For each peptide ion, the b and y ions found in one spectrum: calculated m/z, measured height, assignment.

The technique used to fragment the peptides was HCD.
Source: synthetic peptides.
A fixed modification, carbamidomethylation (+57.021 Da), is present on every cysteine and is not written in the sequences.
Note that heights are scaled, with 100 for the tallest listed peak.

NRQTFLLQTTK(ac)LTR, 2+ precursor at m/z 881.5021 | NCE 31
175.119 57 y1
271.151 36 b2
276.167 7 y2
399.210 7 b3
647.326 7 b5
660.404 8 y5
760.410 14 b6
761.452 24 y6
873.494 100 b7
889.510 42 y7
1001.553 33 b8
1002.594 71 y8
1102.600 12 b9
1115.678 35 y9
1203.648 11 b10
1262.747 42 y10
1363.794 37 y11
1373.754 11 b11
1491.853 53 y12
1587.885 9 b13

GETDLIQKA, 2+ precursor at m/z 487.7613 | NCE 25
187.071 74 b2
218.150 47 y2
288.119 16 b3
346.208 32 y3
394.729 32 y7(2+)
403.146 10 b4
443.237 11 b8(2+)
459.293 42 y4
516.230 23 b5
572.377 32 y5
629.314 15 b6
687.404 38 y6
757.373 8 b7
788.451 100 y7
885.468 1 b8

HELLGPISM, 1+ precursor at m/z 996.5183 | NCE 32
267.109 100 b2
380.193 85 b3
447.227 24 y4
493.277 65 b4
504.249 12 y5
550.298 48 b5
760.435 21 b7
847.467 19 b8

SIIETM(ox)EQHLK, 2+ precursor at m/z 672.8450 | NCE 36
147.113 15 y1
201.123 100 b2
260.197 14 y2
314.207 17 b3
397.256 38 y3
401.200 3 y6(2+)
443.250 4 b4
451.724 10 y7(2+)
516.245 3 y8(2+)
525.314 14 y4
544.298 1 b5
572.787 7 y9(2+)
654.357 18 y5
801.392 14 y6
902.440 39 y7
1031.483 35 y8
1144.567 21 y9

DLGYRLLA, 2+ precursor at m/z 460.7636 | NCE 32
203.139 2 y2
229.118 10 b2
286.140 2 b3
472.324 5 y4
605.304 7 b5
635.388 8 y5
692.409 100 y6
718.388 7 b6
831.472 1 b7

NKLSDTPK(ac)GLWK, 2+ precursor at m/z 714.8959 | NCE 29
147.113 12 y1
243.145 63 b2
330.172 1 b6(2+)
333.192 25 y2
356.229 61 b3
443.261 11 b4
446.276 3 y3
503.298 16 y4
558.288 15 b5
657.874 16 y11(2+)
659.336 8 b6
673.403 4 y5
770.456 42 y6
871.504 36 y7
926.494 4 b8
983.516 4 b9
986.531 19 y8
1073.563 100 y9
1096.600 10 b10
1186.647 69 y10
1282.679 2 b11

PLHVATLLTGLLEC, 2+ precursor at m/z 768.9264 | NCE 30
179.048 100 y1
308.091 49 y2
348.203 10 b3
421.175 27 y3
423.266 3 b8(2+)
447.271 13 b4
473.790 4 b9(2+)
502.300 35 b10(2+)
518.309 12 b5
534.259 3 y4
558.842 22 b11(2+)
591.281 3 y5
615.384 4 b12(2+)
619.356 18 b6
679.906 2 b13(2+)
692.328 7 y6
732.440 30 b7
805.412 3 y7
845.524 35 b8
946.572 18 b9
1003.594 49 b10
1116.678 58 b11
1229.762 24 b12
1358.804 13 b13

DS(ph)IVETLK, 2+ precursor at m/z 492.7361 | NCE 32
147.113 23 y1
260.197 10 y2
283.033 4 b2
295.181 3 y5(2+)
361.245 18 y3
490.287 36 y4
589.356 100 y5
702.440 8 y6

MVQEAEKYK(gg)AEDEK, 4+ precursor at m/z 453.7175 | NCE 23
147.113 7 y1
231.116 36 b2
276.155 51 y2
296.135 2 y5(2+)
359.175 14 b3
391.182 13 y3
407.869 8 b9(3+)
408.700 1 b7(2+)
417.204 5 y6(2+)
418.538 1 y9(3+)
431.548 3 b10(3+)
442.217 31 y10(3+)
474.562 2 b11(3+)
485.232 2 y11(3+)
488.217 26 b4
490.231 8 b8(2+)
498.735 9 y7(2+)
512.905 19 b12(3+)
520.225 20 y4
527.918 69 y12(3+)
555.919 3 b13(3+)
559.254 5 b5
560.941 100 y13(3+)
562.783 26 y8(2+)
591.262 23 y5
627.304 55 y9(2+)
662.823 34 y10(2+)
688.297 3 b6
727.344 59 y11(2+)
791.373 9 y12(2+)
816.392 1 b7
979.455 1 b8
996.463 2 y7

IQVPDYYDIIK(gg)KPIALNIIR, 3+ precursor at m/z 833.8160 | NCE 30
175.119 3 y1
242.150 92 b2
341.218 17 b3
515.330 2 y4
519.345 1 y9(2+)
628.414 2 y5
640.414 2 y10(2+)
696.956 2 y11(2+)
699.451 4 y6
753.498 5 y12(2+)
811.012 4 y13(2+)
892.543 6 y14(2+)
909.588 37 y8
974.075 9 y15(2+)
1031.588 5 y16(2+)
1037.683 15 y9
1080.115 100 y17(2+)
1129.649 27 y18(2+)
1279.821 10 y10
1392.905 6 y11
1505.989 2 y12
1621.016 1 y13

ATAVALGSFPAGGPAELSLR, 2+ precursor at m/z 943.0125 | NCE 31
173.092 2 b2
175.119 3 y1
244.129 5 b3
288.203 1 y2
343.198 11 b4
375.235 4 y3
414.235 11 b5
488.319 6 y4
527.319 4 b6
534.296 5 y11(2+)
584.340 2 b7
607.830 2 y12(2+)
617.362 1 y5
671.372 1 b8
785.452 4 y7
842.473 5 y8
899.495 9 y9
970.532 5 y10
1067.584 100 y11
1214.653 18 y12
1301.685 15 y13
1358.706 46 y14
1471.790 14 y15
1542.828 10 y16

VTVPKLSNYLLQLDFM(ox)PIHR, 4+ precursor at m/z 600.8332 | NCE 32
175.119 19 y1
201.123 42 b2
261.661 8 y4(2+)
312.178 20 y2
335.179 6 y5(2+)
408.713 13 y6(2+)
425.262 4 y3
466.226 8 y7(2+)
501.785 4 b9(2+)
522.315 100 y4
522.768 23 y8(2+)
525.340 2 b5
558.327 3 b10(2+)
586.798 12 y9(2+)
614.869 1 b11(2+)
638.424 2 b6
643.340 22 y10(2+)
668.696 2 y16(3+)
669.350 20 y5
699.882 5 y11(2+)
701.047 19 y17(3+)
725.456 2 b7
734.070 3 y18(3+)
781.413 2 y12(2+)
839.499 20 b8
881.951 3 y14(2+)
931.445 40 y7
938.493 4 y15(2+)
1002.562 20 b9
1044.530 30 y8
1051.067 5 y17(2+)
1115.646 4 b10
1172.588 11 y9
1285.672 6 y10

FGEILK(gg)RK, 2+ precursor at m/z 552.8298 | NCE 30
147.113 9 y1
205.097 46 b2
303.214 16 y2
329.722 7 y4(2+)
334.140 70 b3
386.264 35 y5(2+)
401.727 7 b6(2+)
447.224 17 b4
450.785 41 y6(2+)
479.296 100 y7(2+)
545.352 43 y3
658.436 87 y4
771.520 43 y5
802.446 5 b6
900.562 22 y6
957.584 40 y7
958.547 18 b7

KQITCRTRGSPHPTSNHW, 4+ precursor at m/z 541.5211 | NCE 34
205.097 16 y1
342.156 8 y2
371.169 57 y6(2+)
396.880 1 b10(3+)
429.231 2 b11(3+)
456.199 1 y3
474.918 12 b12(3+)
522.790 1 b8(2+)
540.951 4 b14(3+)
543.231 11 y4
569.962 1 b15(3+)
594.817 4 b10(2+)
607.976 11 b16(3+)
636.308 5 y16(3+)
643.343 6 b11(2+)
644.279 15 y5
653.662 8 b17(3+)
678.994 7 y17(3+)
711.873 100 b12(2+)
741.331 18 y6
854.439 1 b15(2+)
911.460 14 b16(2+)